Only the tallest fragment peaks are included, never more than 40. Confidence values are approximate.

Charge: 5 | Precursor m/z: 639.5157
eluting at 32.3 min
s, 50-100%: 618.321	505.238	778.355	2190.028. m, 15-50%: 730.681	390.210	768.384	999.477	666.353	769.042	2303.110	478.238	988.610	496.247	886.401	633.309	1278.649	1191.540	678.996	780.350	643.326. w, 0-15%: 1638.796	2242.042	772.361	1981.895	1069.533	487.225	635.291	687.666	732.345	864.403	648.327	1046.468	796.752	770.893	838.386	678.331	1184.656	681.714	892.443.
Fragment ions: 390.210 [y(3)], 505.238 [y(4)], 618.321 [y(5)], 778.355 [y(6)], 732.345 [y(18)(3+)], 496.247 [b(4)], 643.326 [b(5)], 772.361 [b(6)], 886.401 [b(7)], 999.477 [b(8)], 633.309 [b(16)(3+)], 687.666 [b(17)(3+)], 2190.028 [b(18)], 730.681 [b(18)(3+)], 2303.110 [b(19)], 768.384 [b(19)(3+)], 487.225 [y(4)-H2O], 478.238 [b(4)-H2O], 648.327 [b(11)-NH3(2+)]
Putative IDs:
- (cam)-HSTIFENLANKADRDQYELLC(cam)LDNTR (70%)
- H(cam)STIFENLANKADRDQYELLC(cam)LDNTR (5%)
These differ only in where the modification sits.

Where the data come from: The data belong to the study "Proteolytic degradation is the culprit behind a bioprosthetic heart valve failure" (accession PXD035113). The biological material was derived from Homo sapiens. Protease for the digest: trypsin. MS used: maXis.